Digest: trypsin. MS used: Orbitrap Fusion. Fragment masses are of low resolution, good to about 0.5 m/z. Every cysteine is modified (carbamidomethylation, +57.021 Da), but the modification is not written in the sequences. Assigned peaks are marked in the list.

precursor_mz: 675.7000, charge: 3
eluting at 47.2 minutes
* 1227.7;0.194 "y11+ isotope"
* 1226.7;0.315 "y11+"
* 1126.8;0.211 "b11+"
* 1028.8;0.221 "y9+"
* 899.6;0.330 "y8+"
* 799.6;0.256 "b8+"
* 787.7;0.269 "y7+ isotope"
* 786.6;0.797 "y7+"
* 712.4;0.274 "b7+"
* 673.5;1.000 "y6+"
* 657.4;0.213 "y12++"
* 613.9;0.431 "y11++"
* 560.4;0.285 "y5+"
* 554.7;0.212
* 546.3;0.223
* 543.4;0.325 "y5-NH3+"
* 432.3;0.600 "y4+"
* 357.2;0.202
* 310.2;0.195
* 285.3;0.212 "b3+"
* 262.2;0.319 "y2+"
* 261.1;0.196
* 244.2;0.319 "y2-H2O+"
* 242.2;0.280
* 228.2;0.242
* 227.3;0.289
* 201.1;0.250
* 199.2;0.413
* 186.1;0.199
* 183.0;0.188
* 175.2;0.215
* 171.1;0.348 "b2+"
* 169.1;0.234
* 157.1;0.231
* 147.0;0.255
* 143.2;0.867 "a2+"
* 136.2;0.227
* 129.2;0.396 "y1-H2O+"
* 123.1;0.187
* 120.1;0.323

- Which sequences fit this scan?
  GINAENLSPTEIIIQGIDK (near certain)

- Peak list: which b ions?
  b2, b3, b7, b8 and b11.

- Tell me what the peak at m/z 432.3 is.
  Identity of m/z 432.3: y4+ - the last 4 residues (GIDK), charge 1+.